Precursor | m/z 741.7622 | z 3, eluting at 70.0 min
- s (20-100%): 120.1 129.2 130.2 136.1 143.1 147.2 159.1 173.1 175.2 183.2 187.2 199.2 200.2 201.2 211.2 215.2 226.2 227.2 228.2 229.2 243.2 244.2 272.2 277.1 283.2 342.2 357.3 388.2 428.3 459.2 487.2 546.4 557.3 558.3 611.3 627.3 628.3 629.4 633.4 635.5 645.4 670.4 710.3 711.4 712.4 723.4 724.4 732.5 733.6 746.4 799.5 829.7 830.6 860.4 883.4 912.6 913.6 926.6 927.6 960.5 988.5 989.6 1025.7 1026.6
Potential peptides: {"SREIFLNQPILLELEAPLK": "99%"}
Calculated mass: 2222.2675 Da | Backbone bonds with an ion: 13 of 18 | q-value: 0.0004 | Source protein: Serine/threonine-protein phosphatase (A0A913XJA3) | Protein positions: 40-58 | Species: Exaiptasia diaphana | Observed mass: 2222.265 Da
Annotated peaks: 120.1 imm F | 129.2 y1-H2O | 147.2 y1 | 187.2 b3(2+) | 226.2 b2-H2O | 357.3 y3 | 428.3 y4 | 557.3 y5 | 633.4 b5 | 670.4 y6 | 746.4 b6 | 799.5 y7 | 860.4 b7 | 912.6 y8 | 960.5 a8 | 988.5 b8 | 989.6 b8 13C | 1025.7 y9 | 1026.6 y9 13C

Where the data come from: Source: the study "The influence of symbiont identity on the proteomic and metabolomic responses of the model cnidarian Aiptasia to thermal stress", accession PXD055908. Sample organism: Exaiptasia diaphana. Experimental condition: material: host tissue fraction (symbionts removed). Proteolysis: trypsin. MS2 spectra: HCD, acquired on Orbitrap Fusion Lumos. Fragment tolerance: 0.5 m/z.